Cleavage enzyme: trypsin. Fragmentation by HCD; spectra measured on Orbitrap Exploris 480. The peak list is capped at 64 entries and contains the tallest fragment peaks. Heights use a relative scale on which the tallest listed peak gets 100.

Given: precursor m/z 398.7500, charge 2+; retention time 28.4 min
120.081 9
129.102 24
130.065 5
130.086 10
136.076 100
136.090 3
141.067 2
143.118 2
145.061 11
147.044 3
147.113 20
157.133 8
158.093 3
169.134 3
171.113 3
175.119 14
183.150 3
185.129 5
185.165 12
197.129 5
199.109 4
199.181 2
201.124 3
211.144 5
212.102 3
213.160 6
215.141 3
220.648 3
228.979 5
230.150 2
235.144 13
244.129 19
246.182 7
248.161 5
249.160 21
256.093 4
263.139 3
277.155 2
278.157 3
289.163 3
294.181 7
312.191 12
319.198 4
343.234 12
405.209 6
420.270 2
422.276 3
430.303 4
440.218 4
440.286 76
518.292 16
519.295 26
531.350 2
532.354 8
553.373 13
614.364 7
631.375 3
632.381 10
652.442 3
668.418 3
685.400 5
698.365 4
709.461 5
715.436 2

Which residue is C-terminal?
It is lysine (K).

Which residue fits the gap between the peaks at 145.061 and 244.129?
A gap of 99.068 fits valine (V), residue mass 99.068.

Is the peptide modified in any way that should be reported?
Nope.

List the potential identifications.
SGVIPPVK 99%

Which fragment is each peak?
- y1-H2O, 129.102
- y1-NH3, 130.086
- b2, 145.061
- y1, 147.113
- y4++, 220.648
- b3, 244.129
- y2, 246.182
- internal PPV, 294.181
- y3, 343.234
- y4-H2O, 422.276
- y4, 440.286
- y5, 553.373
- b7-H2O, 632.381
- y6, 652.442
- y7, 709.461

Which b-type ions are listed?
b2 and b3.